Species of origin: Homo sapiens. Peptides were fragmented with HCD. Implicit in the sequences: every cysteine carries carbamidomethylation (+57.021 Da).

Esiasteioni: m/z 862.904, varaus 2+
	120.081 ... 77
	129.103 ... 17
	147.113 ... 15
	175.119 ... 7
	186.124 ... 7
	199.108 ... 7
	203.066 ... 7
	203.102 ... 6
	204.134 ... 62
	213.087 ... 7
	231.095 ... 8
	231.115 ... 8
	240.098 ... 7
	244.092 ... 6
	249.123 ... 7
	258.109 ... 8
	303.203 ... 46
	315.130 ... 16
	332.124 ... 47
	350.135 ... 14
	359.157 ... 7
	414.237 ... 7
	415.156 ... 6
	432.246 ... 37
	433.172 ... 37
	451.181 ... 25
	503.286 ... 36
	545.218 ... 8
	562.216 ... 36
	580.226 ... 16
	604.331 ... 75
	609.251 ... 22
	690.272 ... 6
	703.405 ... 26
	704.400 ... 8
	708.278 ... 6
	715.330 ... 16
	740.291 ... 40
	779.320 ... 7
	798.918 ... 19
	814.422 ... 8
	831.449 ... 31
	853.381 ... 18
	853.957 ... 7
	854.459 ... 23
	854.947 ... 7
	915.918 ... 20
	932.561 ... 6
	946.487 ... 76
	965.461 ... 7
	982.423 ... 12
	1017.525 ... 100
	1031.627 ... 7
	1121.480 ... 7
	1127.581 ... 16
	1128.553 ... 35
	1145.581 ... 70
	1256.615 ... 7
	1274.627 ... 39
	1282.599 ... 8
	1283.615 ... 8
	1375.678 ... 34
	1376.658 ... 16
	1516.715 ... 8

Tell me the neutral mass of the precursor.
Using (m/z − 1.00728) × 2, the mass is 1723.793 Da.

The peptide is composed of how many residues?
Residue count: 16.

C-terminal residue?
It is lysine (K).

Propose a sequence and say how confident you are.
DSFTEQADQVTAEVGK
Assignment confidence: 99%

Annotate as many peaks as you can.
[(120.081, "immonium F"), (129.103, "y1-H2O"), (147.113, "y1"), (186.124, "y2-H2O"), (203.066, "b2"), (204.134, "y2"), (231.115, "internal FT-H2O"), (240.098, "internal EQ-H2O"), (244.092, "internal DQ"), (249.123, "internal FT"), (258.109, "internal EQ"), (303.203, "y3"), (315.130, "internal QAD"), (332.124, "b3-H2O"), (350.135, "b3"), (359.157, "internal TEQ"), (414.237, "y4-H2O"), (432.246, "y4"), (433.172, "b4-H2O"), (451.181, "b4"), (503.286, "y5"), (562.216, "b5-H2O"), (580.226, "b5"), (604.331, "y6"), (690.272, "b6-H2O"), (703.405, "y7"), (708.278, "b6"), (779.320, "b7"), (814.422, "y8-NH3"), (831.449, "y8"), (946.487, "y9"), (1017.525, "y10"), (1121.480, "b10"), (1127.581, "y11-H2O"), (1128.553, "y11-NH3"), (1145.581, "y11"), (1256.615, "y12-H2O"), (1274.627, "y12"), (1375.678, "y13")]

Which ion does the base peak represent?
m/z 1017.525 is labelled y10, which refers to the last 10 residues (ADQVTAEVGK), charge 1+.